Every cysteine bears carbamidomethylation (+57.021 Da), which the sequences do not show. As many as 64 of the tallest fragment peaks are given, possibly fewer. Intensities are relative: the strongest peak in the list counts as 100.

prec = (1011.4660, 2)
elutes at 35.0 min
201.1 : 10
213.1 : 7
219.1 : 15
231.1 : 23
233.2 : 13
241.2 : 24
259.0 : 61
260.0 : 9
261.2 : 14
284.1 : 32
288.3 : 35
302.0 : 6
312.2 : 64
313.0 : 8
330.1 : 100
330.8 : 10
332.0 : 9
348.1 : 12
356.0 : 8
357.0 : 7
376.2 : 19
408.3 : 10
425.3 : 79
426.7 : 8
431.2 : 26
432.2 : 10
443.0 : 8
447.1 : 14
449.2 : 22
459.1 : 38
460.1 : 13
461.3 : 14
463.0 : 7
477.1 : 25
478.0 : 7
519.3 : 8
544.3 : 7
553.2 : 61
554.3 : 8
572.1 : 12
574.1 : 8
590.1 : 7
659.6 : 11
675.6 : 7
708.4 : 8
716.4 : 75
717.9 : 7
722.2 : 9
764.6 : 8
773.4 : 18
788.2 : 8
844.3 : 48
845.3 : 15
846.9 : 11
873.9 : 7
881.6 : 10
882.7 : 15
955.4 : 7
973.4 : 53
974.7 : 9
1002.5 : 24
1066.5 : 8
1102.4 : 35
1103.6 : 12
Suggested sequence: EEAFLDTNEEQYQHLR (99%)
Calculated mass: 2020.9126 Da
Mass error: +2.4 ppm
Matched intensity: 63%
Organism: Bacillus subtilis
Observed mass: 2020.917 Da
Residues the ladder does not order: D6-N8, L15-R16
Annotated peaks: y2 at 288.3, y3 at 425.3, y4 at 553.2, y5 at 716.4, y6 at 844.3, y7 at 973.4, y8 at 1102.4, y12++ at 773.4, y13++ at 846.9, b2 at 259.0, b3 at 330.1, b4 at 477.1, b5 at 590.1, y3-NH3 at 408.3, y7-H2O at 955.4, b4-H2O at 459.1, b7-H2O at 788.2, a2 at 231.1, a3 at 302.0, a4 at 449.2, prec-H2O++ at 1002.5, b4-H2O 13C at 460.1, b4 13C at 478.0, y4 13C at 554.3, y6 13C at 845.3, y8 13C at 1103.6

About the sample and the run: The specimen is from Bacillus subtilis subsp. subtilis NCIB 3610 = ATCC 6051 = DSM 10. The sample: strain: NCIB 3610; material: pellicle biofilm cells; time: 32 h. Digestion was done with trypsin. Spectra were acquired by HCD fragmentation. The fragment scans are low resolution (about ±0.5 m/z).